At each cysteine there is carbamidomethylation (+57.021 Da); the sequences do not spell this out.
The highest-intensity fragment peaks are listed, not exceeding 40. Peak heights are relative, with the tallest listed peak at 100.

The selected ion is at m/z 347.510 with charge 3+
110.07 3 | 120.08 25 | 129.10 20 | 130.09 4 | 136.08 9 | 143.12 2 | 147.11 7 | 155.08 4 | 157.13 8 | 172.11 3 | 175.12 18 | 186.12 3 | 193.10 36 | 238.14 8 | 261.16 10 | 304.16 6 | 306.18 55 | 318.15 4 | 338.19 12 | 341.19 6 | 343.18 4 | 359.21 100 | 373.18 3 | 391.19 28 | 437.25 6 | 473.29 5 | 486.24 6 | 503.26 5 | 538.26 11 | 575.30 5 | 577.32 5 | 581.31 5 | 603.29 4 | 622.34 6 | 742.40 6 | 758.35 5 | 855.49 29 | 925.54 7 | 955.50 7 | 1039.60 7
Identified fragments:
175.12: y1 +R
304.16: y2 +E
391.19: y3 +S
538.26: y4 +F
758.35: y6 +GY
186.12: b2 +GK
503.26: b5 +PGY
373.18: y3-18
486.24: b5-17
318.15: int PGY
120.08: F immonium
136.08: Y immonium
Suggested sequence: GKPGYFSER
Confidence in the match: 99%
Chemical formula: C47H69N13O14 | Cleavages seen: 6 of 8 | Source protein: ATP-dependent RNA helicase DDX3Y (DDX3Y, O15523) | Neutral mass: 1039.508 Da | Stretches of unproven order: G1-K2, G4-Y5

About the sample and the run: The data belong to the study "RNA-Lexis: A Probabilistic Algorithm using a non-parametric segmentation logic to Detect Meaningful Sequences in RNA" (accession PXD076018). The sample analysed here came from Homo sapiens. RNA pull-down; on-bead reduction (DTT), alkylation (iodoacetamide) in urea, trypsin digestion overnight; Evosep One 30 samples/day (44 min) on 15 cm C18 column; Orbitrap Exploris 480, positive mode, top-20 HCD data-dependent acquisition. Enzymatic digestion was performed using trypsin. For these measurements the instrument was Orbitrap Exploris 480. The peak lists were processed by MaxQuant, which moves fragments of known charge to their 1+ m/z.